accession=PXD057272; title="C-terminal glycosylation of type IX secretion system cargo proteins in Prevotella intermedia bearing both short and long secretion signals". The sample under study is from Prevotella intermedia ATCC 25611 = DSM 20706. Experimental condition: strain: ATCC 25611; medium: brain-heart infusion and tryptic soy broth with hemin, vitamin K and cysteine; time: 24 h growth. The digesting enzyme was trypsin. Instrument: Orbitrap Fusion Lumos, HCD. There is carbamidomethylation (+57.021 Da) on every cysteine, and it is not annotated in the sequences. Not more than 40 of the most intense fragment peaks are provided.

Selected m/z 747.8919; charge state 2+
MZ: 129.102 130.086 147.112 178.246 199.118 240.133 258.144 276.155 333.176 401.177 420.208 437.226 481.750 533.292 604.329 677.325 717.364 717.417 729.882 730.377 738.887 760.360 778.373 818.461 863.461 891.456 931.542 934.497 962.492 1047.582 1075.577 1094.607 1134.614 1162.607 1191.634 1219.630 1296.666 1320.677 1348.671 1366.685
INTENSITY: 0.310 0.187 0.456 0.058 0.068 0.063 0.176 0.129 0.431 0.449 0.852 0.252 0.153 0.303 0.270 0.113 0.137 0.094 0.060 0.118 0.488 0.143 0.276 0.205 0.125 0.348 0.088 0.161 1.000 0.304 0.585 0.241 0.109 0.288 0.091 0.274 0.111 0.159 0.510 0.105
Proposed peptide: [+42.0106]-RSDYLTLAISGEK 0.85; something unlisted 0.15
PTMs: acetylation on the N-terminus; Error: -2.2 ppm; Share of listed intensity explained: 95%; Residues whose order the peaks leave open: S2-D3
Peak identities: 129.102 (y1-H2O), 130.086 (y1-NH3), 147.112 (y1), 199.118 (b1), 258.144 (y2-H2O), 276.155 (y2), 333.176 (y3), 401.177 (b3), 420.208 (y4), 437.226 (b7-H2O²⁺), 481.750 (b8²⁺), 533.292 (y5), 604.329 (y6), 677.325 (b5), 717.417 (y7), 738.887 (p-H2O²⁺), 760.360 (b6-H2O), 778.373 (b6), 818.461 (y8), 863.461 (a7), 891.456 (b7), 931.542 (y9), 934.497 (a8), 962.492 (b8), 1047.582 (a9), 1075.577 (b9), 1094.607 (y10), 1134.614 (a10), 1162.607 (b10), 1191.634 (y11-H2O), 1219.630 (b11), 1296.666 (y12), 1320.677 (a12), 1348.671 (b12)